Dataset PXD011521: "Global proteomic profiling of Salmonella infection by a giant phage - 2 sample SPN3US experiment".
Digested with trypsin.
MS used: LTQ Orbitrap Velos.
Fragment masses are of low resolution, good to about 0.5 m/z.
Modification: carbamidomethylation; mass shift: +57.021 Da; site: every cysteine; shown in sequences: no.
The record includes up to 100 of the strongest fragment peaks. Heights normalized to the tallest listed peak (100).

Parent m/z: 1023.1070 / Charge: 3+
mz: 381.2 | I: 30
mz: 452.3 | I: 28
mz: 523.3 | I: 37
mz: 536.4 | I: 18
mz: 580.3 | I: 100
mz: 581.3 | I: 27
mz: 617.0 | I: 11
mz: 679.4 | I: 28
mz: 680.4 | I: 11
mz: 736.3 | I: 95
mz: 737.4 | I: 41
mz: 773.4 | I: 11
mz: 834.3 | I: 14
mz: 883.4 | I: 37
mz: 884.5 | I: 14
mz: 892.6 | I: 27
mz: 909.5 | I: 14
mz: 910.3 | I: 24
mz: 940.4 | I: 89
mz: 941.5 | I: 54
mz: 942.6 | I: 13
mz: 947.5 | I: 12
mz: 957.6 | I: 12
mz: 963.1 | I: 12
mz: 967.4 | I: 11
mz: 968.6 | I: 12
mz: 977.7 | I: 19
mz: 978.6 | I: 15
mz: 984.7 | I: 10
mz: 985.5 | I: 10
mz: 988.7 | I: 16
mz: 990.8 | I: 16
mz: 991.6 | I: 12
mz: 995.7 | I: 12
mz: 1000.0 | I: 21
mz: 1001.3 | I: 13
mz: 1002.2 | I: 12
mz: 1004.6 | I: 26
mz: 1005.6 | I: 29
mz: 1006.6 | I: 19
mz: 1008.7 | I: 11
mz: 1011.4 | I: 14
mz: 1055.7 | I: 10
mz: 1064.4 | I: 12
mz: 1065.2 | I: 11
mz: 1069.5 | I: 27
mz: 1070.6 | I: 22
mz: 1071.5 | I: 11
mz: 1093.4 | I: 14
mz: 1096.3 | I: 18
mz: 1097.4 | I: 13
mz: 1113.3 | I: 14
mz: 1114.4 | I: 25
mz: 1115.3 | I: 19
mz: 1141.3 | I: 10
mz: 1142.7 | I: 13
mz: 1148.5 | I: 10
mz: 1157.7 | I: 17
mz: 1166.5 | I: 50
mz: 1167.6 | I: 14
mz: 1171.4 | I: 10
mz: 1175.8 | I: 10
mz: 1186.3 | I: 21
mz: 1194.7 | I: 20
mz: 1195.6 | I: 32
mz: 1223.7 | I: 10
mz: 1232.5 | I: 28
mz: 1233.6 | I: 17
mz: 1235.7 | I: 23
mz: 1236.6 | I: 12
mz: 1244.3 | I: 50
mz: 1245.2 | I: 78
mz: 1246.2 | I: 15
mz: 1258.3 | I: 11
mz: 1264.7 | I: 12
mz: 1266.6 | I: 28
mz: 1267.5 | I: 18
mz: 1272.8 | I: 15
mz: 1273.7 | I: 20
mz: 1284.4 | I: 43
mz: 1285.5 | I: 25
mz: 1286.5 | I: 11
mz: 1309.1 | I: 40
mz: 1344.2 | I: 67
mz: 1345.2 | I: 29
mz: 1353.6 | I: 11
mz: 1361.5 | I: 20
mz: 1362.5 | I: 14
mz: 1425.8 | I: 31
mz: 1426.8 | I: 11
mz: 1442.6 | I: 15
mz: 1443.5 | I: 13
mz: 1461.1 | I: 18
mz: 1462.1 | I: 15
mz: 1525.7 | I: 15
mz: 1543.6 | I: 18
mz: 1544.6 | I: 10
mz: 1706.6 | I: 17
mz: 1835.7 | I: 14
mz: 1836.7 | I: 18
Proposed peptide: DGAYESN(+0.98)GDGFGLSATYEYEGFGVGAAYAK (90%)
Theoretical neutral mass: 3066.3043 Da
Precursor error: -1.7 ppm
Intensity explained: 60%
Cleavages seen: 20 of 29
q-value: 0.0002
Stretches of unproven order: D1-E5, S6-D9, G10-F11, S14-A15
Fragment assignments:
381.2 y_3+
452.3 y_4+
523.3 y_5+
580.3 y_6+
679.4 y_7+
736.3 y_8+
883.4 y_9+
940.4 y_10+
1069.5 y_11+
1232.5 y_12+
1361.5 y_13+
892.6 y_17++
977.7 y_19++
1266.6 y_25++
910.3 b_9+
1114.4 b_11+
1171.4 b_12+
1284.4 b_13+
1442.6 b_15+
1543.6 b_16+
1706.6 b_17+
1835.7 b_18+
1000.0 b_19++
1064.4 b_20++
1093.4 b_21++
1166.5 b_22++
1244.3 b_24++
1344.2 b_27++
1425.8 b_28++
1461.1 b_29++
1096.3 b_11-H2O+
581.3 y_6+ isotope
680.4 y_7+ isotope
737.4 y_8+ isotope
884.5 y_9+ isotope
941.5 y_10+ isotope
1070.6 y_11+ isotope
1097.4 b_11-H2O+ isotope
1115.3 b_11+ isotope
1233.6 y_12+ isotope
1285.5 b_13+ isotope
1362.5 y_13+ isotope
1443.5 b_15+ isotope
1544.6 b_16+ isotope
1836.7 b_18+ isotope